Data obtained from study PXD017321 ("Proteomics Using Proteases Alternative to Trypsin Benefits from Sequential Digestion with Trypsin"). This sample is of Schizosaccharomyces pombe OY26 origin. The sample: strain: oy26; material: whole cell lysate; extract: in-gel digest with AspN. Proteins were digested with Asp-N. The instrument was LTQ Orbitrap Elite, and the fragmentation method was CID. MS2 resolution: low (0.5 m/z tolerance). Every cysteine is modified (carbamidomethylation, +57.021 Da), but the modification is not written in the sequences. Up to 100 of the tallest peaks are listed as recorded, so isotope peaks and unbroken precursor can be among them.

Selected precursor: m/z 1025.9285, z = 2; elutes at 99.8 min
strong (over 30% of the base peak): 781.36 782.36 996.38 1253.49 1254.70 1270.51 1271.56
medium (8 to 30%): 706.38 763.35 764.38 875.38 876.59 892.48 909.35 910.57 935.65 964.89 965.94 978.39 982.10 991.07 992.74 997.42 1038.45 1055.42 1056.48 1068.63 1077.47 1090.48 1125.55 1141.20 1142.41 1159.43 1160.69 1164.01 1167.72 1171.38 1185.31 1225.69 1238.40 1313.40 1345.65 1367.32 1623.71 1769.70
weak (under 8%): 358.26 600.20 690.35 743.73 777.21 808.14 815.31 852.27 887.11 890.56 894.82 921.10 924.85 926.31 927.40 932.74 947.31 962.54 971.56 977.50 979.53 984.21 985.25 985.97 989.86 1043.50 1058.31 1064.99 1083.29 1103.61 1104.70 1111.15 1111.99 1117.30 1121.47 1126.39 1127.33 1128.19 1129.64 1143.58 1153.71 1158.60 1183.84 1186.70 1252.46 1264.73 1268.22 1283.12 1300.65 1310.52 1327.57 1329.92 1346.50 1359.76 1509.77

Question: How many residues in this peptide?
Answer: Number of residues: 19.

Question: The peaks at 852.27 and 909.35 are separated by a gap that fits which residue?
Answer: gap=57.08; residue=glycine (G); residue mass=57.02

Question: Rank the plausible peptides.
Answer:
* DELANYGEYSGAPTDGQTY - high

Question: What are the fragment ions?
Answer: 358.26 b3, 706.38 b6, 763.35 b7, 764.38 b7 iso1, 781.36 y7, 782.36 y7 iso1, 852.27 y8, 875.38 b8-NH3, 892.48 b8, 909.35 y9, 978.39 y10-H2O, 979.53 y10-H2O iso1, 996.38 y10, 997.42 y10 iso1, 1038.45 b9-NH3, 1055.42 b9, 1056.48 b9 iso1, 1142.41 b10, 1143.58 b10 iso1, 1159.43 y11, 1252.46 b12-H2O, 1253.49 b12-NH3, 1270.51 b12, 1271.56 y12-NH3, 1327.57 y13-H2O, 1345.65 y13, 1346.50 y13 iso1, 1623.71 b16-NH3